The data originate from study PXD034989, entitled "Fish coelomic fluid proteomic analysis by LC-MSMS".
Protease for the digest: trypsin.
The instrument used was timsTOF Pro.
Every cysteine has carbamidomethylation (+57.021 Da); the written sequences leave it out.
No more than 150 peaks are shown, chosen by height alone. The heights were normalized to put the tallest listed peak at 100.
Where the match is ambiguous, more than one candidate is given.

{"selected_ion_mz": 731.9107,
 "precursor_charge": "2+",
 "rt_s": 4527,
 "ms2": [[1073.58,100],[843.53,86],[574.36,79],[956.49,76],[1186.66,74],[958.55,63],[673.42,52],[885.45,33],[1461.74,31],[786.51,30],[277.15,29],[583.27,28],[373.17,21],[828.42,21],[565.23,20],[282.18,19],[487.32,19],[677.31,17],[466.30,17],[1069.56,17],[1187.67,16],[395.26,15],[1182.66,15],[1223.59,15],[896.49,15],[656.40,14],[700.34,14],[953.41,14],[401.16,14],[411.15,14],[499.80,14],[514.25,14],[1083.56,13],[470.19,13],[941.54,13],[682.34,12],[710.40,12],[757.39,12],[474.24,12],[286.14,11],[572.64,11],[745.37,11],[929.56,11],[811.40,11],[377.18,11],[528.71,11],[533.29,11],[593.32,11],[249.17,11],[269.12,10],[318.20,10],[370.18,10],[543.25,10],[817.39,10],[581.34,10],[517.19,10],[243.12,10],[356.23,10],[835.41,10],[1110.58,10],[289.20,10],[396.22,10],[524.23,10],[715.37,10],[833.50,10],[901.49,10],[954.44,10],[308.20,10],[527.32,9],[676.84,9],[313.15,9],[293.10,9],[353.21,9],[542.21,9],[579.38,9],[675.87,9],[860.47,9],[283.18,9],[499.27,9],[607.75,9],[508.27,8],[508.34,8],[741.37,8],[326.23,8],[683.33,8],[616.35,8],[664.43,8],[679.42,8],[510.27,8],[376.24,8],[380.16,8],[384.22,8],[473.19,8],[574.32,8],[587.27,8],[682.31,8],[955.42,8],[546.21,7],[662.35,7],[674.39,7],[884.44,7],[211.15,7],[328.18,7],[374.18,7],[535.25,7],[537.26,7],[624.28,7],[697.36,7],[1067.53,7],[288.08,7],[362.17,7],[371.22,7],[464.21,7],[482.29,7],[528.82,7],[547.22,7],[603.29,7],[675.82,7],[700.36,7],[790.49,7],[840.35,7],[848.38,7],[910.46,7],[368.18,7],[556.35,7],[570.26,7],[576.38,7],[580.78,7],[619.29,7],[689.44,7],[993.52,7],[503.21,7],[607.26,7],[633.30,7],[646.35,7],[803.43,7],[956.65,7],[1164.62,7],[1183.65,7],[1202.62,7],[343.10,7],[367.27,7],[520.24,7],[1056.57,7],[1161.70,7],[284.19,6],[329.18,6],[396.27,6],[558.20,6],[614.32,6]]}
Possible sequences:
- IYIDDGLVSLQVK - 99%
Chemical formula: C67H111N15O21
Monoisotopic mass: 1461.8079 Da
Precursor error: -0.7 ppm
Bonds covered: 8 of 12
Observed mass: 1461.807 Da
Order not fixed by the main ion series: I1-Y2, L10-K13
What each peak is: [(487.32, "y4"), (574.36, "y5"), (673.42, "y6"), (786.51, "y7"), (843.53, "y8"), (958.55, "y9"), (1073.58, "y10"), (1186.66, "y11"), (277.15, "b2"), (677.31, "b6"), (356.23, "y3-H2O"), (556.35, "y5-H2O"), (286.14, "int. DGL"), (401.16, "int. IDDG"), (1187.67, "y11 isotope")]